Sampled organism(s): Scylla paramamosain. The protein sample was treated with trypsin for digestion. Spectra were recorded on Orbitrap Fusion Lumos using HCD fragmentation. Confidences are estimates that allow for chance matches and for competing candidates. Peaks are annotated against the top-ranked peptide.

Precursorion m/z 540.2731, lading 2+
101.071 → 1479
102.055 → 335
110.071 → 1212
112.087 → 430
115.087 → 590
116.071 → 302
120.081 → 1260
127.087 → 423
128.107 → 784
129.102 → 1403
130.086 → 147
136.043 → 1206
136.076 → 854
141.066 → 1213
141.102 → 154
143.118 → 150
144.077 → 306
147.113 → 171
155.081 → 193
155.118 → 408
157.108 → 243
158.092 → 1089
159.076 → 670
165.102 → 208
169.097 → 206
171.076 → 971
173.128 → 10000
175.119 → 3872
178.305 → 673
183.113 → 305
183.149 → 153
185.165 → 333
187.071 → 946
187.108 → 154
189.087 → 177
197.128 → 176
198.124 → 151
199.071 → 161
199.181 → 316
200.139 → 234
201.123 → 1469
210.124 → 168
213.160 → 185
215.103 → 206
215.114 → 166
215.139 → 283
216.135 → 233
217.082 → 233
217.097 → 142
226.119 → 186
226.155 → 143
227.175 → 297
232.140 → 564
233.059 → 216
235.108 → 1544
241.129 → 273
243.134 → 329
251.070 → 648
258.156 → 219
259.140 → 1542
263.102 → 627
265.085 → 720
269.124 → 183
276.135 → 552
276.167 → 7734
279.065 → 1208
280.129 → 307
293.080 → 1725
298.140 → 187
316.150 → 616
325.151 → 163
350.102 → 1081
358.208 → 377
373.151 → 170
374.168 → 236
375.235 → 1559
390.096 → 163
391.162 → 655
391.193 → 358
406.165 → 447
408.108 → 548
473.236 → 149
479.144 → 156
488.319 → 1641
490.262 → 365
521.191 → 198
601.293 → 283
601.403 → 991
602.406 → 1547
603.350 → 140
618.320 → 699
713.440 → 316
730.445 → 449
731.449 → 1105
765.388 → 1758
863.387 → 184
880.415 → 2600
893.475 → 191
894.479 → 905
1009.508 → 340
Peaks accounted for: y1 +R (175.119), y2 +T (276.167), y3 +V (375.235), y4 +I (488.319), y5 +L (601.403), y6 +E (730.445), y7 +M[Dioxidation] (893.475), b2 +AD (187.071), b3 +M[Dioxidation] (350.102), b4 +E (479.144), y1-H2O (157.108), y1-NH3 (158.092), y2-H2O (258.156), y2-NH3 (259.140), y3-NH3 (358.208), a2 (159.076), internal DM[Dioxidation]E-H2O (390.096), internal M[Dioxidation]EL (406.165), internal DM[Dioxidation]E (408.108), internal DM[Dioxidation]EL (521.191), imm E (102.055), imm R-NH3 (112.087)
Putative IDs:
1. ADM[Dioxidation]ELIVTR 90%
Modifications: dioxidation on M3
Elemental formula: C44H78N12O17S
Mass error: -1.1 ppm
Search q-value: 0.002